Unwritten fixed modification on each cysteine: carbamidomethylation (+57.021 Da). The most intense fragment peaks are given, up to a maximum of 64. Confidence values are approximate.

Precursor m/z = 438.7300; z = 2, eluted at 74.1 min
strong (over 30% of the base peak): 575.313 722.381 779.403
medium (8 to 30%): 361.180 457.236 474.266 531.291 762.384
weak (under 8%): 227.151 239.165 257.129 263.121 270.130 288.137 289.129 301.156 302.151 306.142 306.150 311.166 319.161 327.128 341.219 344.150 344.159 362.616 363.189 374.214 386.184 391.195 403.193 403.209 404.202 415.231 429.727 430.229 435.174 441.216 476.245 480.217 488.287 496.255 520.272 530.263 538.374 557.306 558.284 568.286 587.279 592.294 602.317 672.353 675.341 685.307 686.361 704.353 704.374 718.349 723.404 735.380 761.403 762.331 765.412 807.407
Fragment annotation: 361.180 y3, 474.266 y4, 575.313 y5, 722.381 y6, 779.403 y7, 302.151 b3, 403.193 b4, 344.159 y3-NH3, 457.236 y4-NH3, 557.306 y5-H2O, 558.284 y5-NH3, 704.374 y6-H2O, 429.727 precursor-H2O²⁺, 306.142 internal GFT
Best hit: PGFTLGER (0.99)
Elemental formula: C39H61N11O12 | Intensity explained: 71% | Cleavages seen: 5 of 7 | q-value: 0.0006 | Protein match: Ferredoxin--NADP reductase (Fjoh_1507, A5FJT9) | Protein positions: 78-85 | Precursor neutral mass: 875.445 Da | Peptide ends: one end was not made by the enzyme

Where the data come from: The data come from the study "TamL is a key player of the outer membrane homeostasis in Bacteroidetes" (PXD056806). The biological material was derived from Flavobacterium johnsoniae. Recorded for this sample: medium: CYE medium. Protein digestion was performed with trypsin. The mass spectrometer used for acquisition was timsTOF Pro.